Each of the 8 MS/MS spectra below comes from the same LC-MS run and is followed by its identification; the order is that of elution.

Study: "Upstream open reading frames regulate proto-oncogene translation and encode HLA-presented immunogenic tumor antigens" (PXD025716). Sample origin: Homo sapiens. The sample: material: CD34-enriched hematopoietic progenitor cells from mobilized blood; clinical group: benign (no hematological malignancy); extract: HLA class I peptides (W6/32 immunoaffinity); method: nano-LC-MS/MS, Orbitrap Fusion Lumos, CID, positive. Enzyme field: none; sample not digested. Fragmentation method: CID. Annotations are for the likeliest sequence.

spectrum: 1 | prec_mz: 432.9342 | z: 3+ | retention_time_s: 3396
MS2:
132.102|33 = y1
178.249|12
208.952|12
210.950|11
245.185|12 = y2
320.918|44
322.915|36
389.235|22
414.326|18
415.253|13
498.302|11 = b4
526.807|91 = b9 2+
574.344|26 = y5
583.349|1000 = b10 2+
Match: RVLEKPESLLL
Estimated probability: 90%
Modified residues: none
Monoisotopic mass: 1295.7813 Da
Backbone bonds with an ion: 4 of 10
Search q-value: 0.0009
From protein: Tight junction-associated protein 1 (TJAP1, Q5JTD0)

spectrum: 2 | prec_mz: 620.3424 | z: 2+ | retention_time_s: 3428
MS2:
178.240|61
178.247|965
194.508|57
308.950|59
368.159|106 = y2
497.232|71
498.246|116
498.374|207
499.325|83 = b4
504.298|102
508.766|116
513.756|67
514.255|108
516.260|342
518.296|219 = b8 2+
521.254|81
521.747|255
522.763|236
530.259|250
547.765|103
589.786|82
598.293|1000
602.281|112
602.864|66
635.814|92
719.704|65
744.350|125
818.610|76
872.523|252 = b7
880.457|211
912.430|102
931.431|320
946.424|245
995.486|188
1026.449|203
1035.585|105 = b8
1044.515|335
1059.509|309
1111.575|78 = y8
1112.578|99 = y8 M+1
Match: KIKEPLYYW
Estimated probability: 90%
Modified residues: none
Monoisotopic mass: 1238.6699 Da
Backbone bonds with an ion: 4 of 8
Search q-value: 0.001
From protein: NudC domain-containing protein 1 (NUDCD1, Q96RS6)

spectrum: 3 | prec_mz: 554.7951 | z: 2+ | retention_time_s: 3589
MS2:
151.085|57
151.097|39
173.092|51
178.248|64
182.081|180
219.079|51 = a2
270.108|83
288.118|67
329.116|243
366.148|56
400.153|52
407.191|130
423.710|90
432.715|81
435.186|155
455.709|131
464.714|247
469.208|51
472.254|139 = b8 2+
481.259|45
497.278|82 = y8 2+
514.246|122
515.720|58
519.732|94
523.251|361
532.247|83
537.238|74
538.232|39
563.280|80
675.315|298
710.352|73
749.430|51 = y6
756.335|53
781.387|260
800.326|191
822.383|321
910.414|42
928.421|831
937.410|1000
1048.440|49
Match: DMIKRALDF
Estimated probability: 90%
Modified residues: none
Monoisotopic mass: 1107.5747 Da
Backbone bonds with an ion: 3 of 8
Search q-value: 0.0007
From protein: Protein arginine N-methyltransferase 7 (PRMT7, Q9NVM4)
Probably mixed in: ATDFKFAM(+15.99)Y (2+), giving b2 173.092, y1 182.081, b3 288.118, y2 329.116, y3 400.153, b4 435.186, b5 563.280, y5 675.315, b6 710.352, b7 781.387, y6 822.383, b8 928.421, y7 937.410

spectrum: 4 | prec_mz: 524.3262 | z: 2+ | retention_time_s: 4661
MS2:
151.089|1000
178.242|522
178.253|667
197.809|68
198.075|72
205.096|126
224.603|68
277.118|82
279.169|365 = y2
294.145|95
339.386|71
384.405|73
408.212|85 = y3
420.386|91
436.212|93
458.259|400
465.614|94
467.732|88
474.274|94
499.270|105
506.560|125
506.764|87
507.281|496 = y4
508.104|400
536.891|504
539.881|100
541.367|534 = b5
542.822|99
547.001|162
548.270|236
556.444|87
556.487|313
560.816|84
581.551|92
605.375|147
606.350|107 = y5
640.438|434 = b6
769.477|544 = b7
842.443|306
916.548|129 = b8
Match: ISKIVVEFL
Estimated probability: 99%
Modified residues: none
Monoisotopic mass: 1046.6376 Da
Backbone bonds with an ion: 5 of 8
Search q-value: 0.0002
From protein: DNA (cytosine-5)-methyltransferase 1 (DNMT1, P26358)

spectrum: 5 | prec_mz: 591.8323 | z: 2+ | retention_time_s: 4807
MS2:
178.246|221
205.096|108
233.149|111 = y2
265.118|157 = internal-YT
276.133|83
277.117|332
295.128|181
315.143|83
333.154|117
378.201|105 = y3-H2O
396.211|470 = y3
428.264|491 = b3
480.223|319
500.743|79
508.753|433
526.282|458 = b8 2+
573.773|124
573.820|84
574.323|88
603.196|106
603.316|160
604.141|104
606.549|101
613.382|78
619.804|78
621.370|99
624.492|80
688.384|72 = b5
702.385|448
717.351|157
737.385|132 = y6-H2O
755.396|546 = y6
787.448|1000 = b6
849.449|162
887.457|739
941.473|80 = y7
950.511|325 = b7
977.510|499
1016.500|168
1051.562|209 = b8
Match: KIWPYVYTL
Estimated probability: 99%
Modified residues: none
Monoisotopic mass: 1181.6485 Da
Backbone bonds with an ion: 6 of 8
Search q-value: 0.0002
From protein: Adenylate kinase 4, mitochondrial (AK4, P27144)

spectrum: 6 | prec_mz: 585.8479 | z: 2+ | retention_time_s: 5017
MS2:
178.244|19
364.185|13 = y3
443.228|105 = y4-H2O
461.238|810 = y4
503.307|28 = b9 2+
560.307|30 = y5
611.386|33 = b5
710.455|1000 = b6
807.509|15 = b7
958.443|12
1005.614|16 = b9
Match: RILDIVPPTF
Estimated probability: 90%
Modified residues: none
Monoisotopic mass: 1169.6808 Da
Backbone bonds with an ion: 4 of 9
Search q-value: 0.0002
From protein: Nuclear cap-binding protein subunit 1 (NCBP1, Q09161)

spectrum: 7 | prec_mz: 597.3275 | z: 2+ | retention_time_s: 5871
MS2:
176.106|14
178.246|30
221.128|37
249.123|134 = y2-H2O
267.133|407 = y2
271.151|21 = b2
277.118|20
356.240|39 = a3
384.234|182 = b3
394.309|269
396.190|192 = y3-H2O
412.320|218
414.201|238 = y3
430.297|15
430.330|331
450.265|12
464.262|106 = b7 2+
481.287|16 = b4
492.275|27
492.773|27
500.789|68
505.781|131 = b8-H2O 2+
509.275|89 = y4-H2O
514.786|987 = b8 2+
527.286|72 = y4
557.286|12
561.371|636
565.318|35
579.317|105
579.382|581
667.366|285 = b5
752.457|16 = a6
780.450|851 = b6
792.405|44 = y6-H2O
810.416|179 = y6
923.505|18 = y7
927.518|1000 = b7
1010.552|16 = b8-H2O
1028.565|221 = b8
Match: RNLPWLFTF
Estimated probability: 99%
Modified residues: none
Monoisotopic mass: 1192.6393 Da
Backbone bonds with an ion: 7 of 8
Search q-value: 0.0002
From protein: Band 4.1-like protein 2 (EPB41L2, O43491)

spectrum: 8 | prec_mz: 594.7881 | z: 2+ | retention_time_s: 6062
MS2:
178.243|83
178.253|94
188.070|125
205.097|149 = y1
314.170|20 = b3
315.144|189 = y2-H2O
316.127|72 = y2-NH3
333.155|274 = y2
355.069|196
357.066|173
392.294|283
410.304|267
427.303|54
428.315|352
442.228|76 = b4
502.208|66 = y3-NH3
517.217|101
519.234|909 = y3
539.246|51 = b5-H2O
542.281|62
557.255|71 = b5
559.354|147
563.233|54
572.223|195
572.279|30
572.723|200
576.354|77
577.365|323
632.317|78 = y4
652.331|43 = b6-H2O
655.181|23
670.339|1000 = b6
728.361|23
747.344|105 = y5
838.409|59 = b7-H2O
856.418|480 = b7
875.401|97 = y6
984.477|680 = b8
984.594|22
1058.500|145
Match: EAIQDLWQW
Estimated probability: 99%
Modified residues: none
Monoisotopic mass: 1187.5611 Da
Backbone bonds with an ion: 6 of 8
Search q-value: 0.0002
From protein: Nucleophosmin (NPM1, P06748)